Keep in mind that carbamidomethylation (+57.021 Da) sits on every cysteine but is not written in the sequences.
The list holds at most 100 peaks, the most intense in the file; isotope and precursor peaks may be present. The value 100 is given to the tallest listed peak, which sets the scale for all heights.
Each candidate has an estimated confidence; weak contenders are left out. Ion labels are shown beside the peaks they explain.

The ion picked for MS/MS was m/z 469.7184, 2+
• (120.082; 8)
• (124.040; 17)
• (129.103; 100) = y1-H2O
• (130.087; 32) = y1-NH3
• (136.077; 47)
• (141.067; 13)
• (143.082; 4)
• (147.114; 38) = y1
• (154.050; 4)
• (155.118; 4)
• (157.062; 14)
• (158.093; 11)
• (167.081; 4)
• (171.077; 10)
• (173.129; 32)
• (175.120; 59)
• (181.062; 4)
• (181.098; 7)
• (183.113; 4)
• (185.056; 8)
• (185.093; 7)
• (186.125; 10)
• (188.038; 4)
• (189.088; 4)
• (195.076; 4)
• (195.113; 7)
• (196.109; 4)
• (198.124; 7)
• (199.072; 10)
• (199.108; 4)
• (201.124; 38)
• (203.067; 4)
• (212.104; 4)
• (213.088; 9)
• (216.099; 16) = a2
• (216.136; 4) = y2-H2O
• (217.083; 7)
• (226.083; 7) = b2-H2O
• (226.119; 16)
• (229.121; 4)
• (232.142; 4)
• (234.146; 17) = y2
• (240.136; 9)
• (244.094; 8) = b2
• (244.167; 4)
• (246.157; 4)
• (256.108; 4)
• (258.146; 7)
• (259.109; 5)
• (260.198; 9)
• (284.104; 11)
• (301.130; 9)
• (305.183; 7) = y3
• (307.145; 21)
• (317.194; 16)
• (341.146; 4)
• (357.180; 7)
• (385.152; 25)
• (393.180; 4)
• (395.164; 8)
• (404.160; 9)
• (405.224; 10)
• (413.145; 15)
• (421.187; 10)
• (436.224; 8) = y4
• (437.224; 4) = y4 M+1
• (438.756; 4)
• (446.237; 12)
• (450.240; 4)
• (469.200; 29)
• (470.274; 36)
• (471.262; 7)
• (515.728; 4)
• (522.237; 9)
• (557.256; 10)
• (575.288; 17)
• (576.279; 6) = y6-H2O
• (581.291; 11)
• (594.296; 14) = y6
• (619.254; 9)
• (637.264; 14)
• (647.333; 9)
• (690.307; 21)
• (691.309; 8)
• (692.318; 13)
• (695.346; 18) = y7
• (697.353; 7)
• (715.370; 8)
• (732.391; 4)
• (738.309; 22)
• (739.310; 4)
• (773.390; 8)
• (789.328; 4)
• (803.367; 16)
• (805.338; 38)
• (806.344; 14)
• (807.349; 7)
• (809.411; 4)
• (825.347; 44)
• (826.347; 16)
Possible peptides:
1. NETSAMASK: 0.90
Modifications: none | Monoisotopic mass: 937.4175 Da | Error: +5.1 ppm | Share of listed intensity explained: 22% | Bond coverage: 6 of 8 | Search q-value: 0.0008

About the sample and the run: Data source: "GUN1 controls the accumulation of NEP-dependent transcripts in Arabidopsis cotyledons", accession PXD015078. The sample under study is from Arabidopsis thaliana. Conditions of this sample: strain: Col-0; genotype: wild type; material: seedlings (cotyledons); treatment: none (no lincomycin); time: 6 days after sowing; extract: soluble protein fraction. The protease used was trypsin. MS instrument: Q Exactive.